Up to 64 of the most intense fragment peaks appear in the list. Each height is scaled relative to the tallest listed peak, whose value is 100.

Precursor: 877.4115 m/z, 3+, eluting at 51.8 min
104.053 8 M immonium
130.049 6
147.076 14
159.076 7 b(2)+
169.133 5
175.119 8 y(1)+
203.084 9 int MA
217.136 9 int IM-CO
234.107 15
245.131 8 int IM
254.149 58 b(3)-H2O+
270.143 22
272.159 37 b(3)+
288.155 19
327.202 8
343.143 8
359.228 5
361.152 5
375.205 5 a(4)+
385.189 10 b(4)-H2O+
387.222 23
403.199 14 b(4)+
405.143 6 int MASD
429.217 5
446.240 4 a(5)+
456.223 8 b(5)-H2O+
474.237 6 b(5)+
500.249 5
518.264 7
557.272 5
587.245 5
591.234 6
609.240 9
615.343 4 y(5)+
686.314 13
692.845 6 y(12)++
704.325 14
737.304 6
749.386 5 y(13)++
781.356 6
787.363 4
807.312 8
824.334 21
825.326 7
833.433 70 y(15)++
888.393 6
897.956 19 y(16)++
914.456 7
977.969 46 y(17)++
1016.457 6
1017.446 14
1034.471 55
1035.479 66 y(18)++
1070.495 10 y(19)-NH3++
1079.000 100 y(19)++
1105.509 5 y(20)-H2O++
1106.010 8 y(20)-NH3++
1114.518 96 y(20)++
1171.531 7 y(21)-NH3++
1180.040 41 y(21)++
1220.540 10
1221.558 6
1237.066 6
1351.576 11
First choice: ASIMASDC(cam)EPALNQAEGRNPTLER
Estimated probability: 99%
Not ruled out: none
PTMs: carbamidomethylation on C8
Formula: C106H176N34O40S2
Backbone bonds with an ion: 12 of 23
Protein's organism: Homo sapiens
Order not shown by the fragments: A1-S2, P10-A11, N13-N19, P20-E23

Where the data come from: Sample: Homo sapiens. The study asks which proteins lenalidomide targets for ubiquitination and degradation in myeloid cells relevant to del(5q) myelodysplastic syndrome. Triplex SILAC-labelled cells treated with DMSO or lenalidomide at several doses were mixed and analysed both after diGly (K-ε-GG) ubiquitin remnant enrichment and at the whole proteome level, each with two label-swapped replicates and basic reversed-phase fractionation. Sample conditions: extract: whole proteome; method: triplex SILAC (light/medium/heavy), basic reversed-phase fractionation, Q Exactive; silac mix: light lenalidomide 1 uM, medium lenalidomide 10 uM, heavy DMSO; fraction: 18. The proteins had been digested by trypsin. Method used for fragmentation: HCD.